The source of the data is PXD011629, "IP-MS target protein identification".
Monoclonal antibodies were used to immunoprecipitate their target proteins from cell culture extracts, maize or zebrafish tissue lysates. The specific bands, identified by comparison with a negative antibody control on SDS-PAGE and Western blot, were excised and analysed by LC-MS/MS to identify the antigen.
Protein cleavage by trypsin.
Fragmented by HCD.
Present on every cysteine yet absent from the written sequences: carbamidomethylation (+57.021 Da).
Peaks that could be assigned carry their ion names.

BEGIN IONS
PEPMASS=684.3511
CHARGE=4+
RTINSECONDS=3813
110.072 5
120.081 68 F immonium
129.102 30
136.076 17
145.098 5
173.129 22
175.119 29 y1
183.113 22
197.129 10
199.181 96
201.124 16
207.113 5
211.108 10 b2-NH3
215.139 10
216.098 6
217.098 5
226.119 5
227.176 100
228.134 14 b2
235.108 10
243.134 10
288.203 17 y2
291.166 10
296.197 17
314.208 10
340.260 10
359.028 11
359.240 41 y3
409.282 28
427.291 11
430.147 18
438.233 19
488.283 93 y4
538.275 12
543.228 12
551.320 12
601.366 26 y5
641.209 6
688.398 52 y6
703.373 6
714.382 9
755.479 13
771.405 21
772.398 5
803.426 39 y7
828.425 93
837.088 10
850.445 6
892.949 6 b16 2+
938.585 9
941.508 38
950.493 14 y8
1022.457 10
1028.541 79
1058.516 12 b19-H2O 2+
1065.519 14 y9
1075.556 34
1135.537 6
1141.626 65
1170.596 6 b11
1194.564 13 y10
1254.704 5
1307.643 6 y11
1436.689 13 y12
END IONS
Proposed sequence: LNTAEDAKDVIKEIEDFDSLEALR (0.99)
Mods: none | Molecular formula: C118H192N30O44 | Share of listed intensity explained: 33% | Cleavages seen: 14 of 23 | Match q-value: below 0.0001
Likely co-fragmented peptide: ILLSIGGYLFGSK, charge 2, m/z 684.40; its peaks: 227.176 is b2 | 291.166 is y3 | 340.260 is b3 | 427.291 is b4 | 438.233 is y4 | 551.320 is y5 | 714.382 is y6 | 771.405 is y7 | 828.425 is y8 | 941.508 is y9 | 1028.541 is y10 | 1141.626 is y11 | 1254.704 is y12